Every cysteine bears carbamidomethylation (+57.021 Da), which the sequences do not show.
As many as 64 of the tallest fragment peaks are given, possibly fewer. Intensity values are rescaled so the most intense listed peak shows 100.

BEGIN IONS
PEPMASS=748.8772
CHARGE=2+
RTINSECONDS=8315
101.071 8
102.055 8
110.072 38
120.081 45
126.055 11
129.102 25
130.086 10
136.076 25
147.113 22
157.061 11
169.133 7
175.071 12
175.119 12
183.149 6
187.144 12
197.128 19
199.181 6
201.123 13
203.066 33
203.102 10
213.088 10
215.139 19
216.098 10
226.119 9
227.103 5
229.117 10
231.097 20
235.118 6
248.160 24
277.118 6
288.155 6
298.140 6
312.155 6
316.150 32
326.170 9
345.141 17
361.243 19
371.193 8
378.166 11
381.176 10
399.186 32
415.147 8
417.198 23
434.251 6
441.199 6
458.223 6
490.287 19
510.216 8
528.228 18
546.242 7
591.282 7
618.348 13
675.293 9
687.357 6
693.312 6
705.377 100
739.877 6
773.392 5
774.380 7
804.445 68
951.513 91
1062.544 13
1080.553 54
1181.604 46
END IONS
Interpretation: SDLTEFVSQELTK
Confidence in the match: very strong, 99%
Other possibilities: none in contention
Elemental formula: C65H105N15O25
Monoisotopic mass: 1495.7406 Da
Bond coverage: 11 of 12
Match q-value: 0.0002
Measured neutral mass: 1495.740 Da
Residues whose order the peaks leave open: S1-D2
Peak annotations: 705.377 = y6, 951.513 = y8, 804.445 = y7, 1080.553 = y9, 1181.604 = y10, 120.081 = Imm-F, 203.066 = b2, 316.150 = b3, 399.186 = b4-H2O, 129.102 = y1-H2O, 248.160 = y2, 417.198 = b4, 147.113 = y1, 231.097 = internal TE, 215.139 = internal LT, 361.243 = y3, 490.287 = y4, 197.128 = internal LT-H2O, 528.228 = b5-H2O, 345.141 = internal SQE, 618.348 = y5, 1062.544 = y9-H2O, 201.123 = internal DL-CO, 175.071 = a2, 187.144 = internal LT-CO, 378.166 = internal TEF, 203.102 = internal TE-CO, 130.086 = y1-NH3, 229.117 = internal DL, 216.098 = internal SQ, 213.088 = internal TE-H2O, 675.293 = b6-H2O, 102.055 = Imm-E, 371.193 = internal QEL, 101.071 = Imm-Q, 546.242 = b5, 693.312 = b6, 298.140 = b3-H2O, 458.223 = internal SQEL, 288.155 = a3, 277.118 = internal EF, 739.877 = precursor-H2O++

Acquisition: Origin (species): Aedes aegypti aegypti. Aedes aegypti females were injected with dsRNA against eggshell organizing factor 1 (EOF1) or a firefly luciferase control, then blood fed. Eggshells from mature follicles were isolated and their proteins compared by proteomics to find proteins changed by EOF1 knockdown. Eggshells enriched by Dounce homogenization and filtration, extracted in 6 M guanidine HCl, ethanol precipitated, run 1 cm into SDS-PAGE gel, in-gel trypsin/LysC digestion, Q Exactive Plus nanoESI LC-MS/MS. Sample details: material: eggshell from mature ovarian follicles; extract: 6 M guanidine hydrochloride extraction, gel band; time: 4 days after blood meal. Proteins were digested with trypsin. Measurements were performed with Q Exactive Plus as the instrument.